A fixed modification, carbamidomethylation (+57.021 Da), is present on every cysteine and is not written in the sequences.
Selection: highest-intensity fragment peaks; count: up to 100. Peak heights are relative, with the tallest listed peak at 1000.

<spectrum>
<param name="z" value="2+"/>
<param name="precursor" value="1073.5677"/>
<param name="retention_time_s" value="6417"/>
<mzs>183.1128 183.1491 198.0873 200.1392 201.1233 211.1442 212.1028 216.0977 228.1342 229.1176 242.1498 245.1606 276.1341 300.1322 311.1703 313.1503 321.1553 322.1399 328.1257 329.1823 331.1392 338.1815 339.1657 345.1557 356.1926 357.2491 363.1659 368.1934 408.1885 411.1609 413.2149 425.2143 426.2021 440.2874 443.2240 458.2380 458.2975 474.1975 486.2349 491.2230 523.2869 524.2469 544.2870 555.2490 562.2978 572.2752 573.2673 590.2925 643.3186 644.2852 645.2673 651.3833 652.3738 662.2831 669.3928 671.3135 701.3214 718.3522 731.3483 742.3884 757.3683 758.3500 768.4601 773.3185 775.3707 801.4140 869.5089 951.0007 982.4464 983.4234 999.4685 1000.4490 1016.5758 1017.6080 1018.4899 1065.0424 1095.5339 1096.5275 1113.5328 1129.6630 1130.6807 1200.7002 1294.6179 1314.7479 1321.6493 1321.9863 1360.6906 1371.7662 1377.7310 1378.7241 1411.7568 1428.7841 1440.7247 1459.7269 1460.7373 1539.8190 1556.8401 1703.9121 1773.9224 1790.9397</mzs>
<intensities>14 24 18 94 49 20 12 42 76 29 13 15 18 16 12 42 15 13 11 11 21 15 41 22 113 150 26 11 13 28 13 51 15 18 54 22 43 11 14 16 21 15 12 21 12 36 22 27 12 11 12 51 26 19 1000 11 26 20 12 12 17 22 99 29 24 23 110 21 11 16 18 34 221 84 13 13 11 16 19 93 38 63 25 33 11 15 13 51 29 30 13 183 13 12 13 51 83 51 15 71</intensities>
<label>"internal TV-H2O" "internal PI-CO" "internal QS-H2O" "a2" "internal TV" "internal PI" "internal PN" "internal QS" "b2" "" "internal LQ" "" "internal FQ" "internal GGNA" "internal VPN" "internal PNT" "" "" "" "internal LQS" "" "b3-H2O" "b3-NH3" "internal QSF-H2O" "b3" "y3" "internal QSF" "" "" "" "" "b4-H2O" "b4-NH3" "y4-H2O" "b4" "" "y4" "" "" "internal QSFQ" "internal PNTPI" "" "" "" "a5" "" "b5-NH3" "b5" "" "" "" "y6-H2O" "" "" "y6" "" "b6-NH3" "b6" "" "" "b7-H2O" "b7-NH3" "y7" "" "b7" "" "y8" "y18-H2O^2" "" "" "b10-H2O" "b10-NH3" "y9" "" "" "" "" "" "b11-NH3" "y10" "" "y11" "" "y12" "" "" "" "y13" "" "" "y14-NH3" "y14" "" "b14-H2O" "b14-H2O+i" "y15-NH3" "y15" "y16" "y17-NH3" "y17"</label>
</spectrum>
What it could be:
1. NLQSFQGGNAIFTVPNTPIK, 0.99
Modifications: none
Elemental formula: C97H152N26O29
Calculated monoisotopic mass: 2145.1219 Da
Share of listed intensity explained: 81%
Cleavages seen: 15 of 19
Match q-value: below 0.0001
Order not shown by the fragments: N1-L2, P15-N16, P18-K20

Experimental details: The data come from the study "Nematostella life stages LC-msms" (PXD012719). Taxon: Nematostella vectensis. Protein digestion was performed with trypsin. The fragmentation method was HCD, and the measurements were made on Q Exactive.